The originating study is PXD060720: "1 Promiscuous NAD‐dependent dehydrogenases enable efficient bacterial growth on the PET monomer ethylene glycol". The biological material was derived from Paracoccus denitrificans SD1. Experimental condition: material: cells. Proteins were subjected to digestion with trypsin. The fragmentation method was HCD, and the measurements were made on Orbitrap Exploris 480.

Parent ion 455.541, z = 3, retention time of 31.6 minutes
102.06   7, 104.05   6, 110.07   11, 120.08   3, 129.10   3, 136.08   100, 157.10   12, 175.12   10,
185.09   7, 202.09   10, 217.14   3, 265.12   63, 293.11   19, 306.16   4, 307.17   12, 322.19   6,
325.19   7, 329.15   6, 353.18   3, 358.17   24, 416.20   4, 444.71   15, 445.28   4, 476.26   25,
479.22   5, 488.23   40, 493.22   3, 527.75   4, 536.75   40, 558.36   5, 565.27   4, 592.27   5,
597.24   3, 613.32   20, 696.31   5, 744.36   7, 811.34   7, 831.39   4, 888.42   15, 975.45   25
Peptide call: YEPSGSMHGLMR 99%
Modified residues: none
Elemental formula: C57H89N17O18S2
Explained intensity: 89%
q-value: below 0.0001
Protein: Threonine--tRNA ligase (thrS, A1B0M2)
Protein's organism: Paracoccus denitrificans
Measured neutral mass: 1363.601 Da
Matched peaks: 175.12 y(1) | 306.16 y(2) | 476.26 y(4) | 613.32 y(5) | 307.17 y(5)^2+ | 744.36 y(6) | 831.39 y(7) | 416.20 y(7)^2+ | 888.42 y(8) | 444.71 y(8)^2+ | 975.45 y(9) | 488.23 y(9)^2+ | 536.75 y(10)^2+ | 358.17 y(10)^3+ | 293.11 b(2) | 479.22 y(9)-H2O^2+ | 527.75 y(10)-H2O^2+ | 592.27 y(11)-H2O^2+ | 265.12 a(2) | 157.10 internal PS-CO | 185.09 internal PS | 329.15 internal PSGS | 597.24 internal PSGSMH | 102.06 E immonium | 104.05 M immonium | 110.07 H immonium | 136.08 Y immonium